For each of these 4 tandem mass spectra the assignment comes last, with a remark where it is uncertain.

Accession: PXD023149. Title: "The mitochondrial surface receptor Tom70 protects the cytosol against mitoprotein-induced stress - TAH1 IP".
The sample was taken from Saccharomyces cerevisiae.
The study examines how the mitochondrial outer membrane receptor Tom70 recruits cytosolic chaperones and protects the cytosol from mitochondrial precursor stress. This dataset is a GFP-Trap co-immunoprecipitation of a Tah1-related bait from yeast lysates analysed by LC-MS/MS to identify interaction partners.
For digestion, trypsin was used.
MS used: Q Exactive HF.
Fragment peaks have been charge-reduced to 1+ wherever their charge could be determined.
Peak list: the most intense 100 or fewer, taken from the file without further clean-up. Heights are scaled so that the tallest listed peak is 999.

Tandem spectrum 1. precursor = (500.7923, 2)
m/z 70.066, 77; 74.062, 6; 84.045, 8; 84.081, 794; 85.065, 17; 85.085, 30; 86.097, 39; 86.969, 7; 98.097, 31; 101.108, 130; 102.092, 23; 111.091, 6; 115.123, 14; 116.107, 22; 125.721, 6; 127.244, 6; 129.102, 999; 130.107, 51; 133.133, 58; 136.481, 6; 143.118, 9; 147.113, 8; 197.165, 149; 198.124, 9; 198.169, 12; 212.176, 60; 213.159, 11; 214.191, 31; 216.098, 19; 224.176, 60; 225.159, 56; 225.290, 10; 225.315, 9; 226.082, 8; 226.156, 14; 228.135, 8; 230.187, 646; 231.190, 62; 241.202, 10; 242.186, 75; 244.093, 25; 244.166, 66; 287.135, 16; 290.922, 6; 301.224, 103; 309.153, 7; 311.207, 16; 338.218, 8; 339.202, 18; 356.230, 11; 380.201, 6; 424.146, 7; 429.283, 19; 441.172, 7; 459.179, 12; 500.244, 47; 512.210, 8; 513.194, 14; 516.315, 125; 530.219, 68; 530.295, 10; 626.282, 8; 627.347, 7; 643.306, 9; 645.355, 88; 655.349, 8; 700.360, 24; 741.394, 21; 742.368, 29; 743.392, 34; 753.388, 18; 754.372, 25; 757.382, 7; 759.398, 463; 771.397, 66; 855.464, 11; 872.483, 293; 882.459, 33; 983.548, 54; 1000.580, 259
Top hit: KITNVNPSK, doubtful
Assigned peaks:
imm(P)	70.066
imm(K-NH3)	84.081
imm(K-NH3) isotope	85.085
imm(L/I)	86.097
a1	101.108
y1-H2O	129.102
y1-H2O isotope	130.107
y1	147.113
a2	214.191
b2-H2O	224.176
b2-NH3	225.159
b2	242.186
y7++	380.201
y7-H2O	741.394
y7-NH3	742.368
y7	759.398
y8-NH3	855.464
y8	872.483
parent	1000.580

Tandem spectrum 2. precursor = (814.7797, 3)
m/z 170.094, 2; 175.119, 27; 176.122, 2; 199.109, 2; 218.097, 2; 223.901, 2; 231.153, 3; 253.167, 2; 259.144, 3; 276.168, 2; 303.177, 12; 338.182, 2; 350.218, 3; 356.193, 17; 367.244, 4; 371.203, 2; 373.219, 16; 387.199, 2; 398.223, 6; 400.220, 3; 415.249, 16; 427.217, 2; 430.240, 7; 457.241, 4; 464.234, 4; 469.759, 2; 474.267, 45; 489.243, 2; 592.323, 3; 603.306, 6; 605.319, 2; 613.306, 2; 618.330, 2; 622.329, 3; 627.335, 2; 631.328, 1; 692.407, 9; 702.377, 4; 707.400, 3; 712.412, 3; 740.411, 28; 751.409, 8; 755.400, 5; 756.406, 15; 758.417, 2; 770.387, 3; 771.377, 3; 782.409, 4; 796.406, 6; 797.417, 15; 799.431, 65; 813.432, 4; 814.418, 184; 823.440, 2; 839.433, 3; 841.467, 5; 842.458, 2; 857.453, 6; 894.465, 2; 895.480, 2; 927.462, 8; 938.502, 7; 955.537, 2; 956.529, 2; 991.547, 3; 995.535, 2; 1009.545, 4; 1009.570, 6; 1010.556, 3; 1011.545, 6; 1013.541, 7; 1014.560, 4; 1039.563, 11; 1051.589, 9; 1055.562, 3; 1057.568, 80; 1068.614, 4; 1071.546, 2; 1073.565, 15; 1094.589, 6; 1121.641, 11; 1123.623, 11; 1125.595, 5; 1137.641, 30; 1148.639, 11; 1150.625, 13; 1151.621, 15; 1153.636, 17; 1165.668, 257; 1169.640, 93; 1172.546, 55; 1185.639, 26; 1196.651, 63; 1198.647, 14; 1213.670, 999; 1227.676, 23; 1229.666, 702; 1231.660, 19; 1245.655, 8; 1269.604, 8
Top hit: no confident match

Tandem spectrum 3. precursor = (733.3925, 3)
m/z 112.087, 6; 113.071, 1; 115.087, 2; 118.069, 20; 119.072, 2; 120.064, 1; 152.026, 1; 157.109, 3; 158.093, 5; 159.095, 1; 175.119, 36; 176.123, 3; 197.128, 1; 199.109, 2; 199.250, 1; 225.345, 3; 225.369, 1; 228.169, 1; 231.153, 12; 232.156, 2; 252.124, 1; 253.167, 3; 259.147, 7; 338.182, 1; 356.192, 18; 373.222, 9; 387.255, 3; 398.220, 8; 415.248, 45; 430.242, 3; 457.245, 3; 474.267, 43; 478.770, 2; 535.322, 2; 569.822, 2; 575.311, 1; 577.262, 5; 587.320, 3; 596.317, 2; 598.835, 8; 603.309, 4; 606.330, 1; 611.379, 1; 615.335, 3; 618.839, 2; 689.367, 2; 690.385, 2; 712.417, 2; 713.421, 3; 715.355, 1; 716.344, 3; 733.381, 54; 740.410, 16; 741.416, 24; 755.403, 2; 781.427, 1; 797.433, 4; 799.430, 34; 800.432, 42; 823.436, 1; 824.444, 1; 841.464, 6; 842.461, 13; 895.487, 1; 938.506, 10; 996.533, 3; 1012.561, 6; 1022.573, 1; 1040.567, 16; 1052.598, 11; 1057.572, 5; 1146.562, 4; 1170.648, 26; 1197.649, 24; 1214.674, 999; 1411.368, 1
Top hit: none found

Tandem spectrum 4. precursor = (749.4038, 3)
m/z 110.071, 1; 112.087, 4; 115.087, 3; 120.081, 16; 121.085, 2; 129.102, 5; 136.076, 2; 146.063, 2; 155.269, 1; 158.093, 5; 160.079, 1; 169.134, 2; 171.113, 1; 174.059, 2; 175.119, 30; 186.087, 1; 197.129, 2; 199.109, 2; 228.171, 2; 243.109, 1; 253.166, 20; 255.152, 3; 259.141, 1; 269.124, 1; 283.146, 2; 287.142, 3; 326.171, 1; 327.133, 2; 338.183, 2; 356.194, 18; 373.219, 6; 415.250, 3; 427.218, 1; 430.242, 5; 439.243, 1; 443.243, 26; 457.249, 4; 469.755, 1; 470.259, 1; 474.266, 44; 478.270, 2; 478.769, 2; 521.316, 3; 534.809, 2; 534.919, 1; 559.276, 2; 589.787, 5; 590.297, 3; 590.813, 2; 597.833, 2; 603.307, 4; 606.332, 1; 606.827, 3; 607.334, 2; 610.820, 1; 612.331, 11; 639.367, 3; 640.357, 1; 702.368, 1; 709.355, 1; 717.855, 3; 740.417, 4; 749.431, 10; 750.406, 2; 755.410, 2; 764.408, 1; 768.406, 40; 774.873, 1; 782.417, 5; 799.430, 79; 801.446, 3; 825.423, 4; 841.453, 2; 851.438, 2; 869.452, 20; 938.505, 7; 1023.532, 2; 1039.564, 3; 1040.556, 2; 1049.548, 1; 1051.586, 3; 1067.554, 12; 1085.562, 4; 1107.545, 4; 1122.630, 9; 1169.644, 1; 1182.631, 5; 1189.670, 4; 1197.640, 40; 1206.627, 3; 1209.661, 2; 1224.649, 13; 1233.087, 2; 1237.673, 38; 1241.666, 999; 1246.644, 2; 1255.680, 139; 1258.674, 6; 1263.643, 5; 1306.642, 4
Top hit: unassigned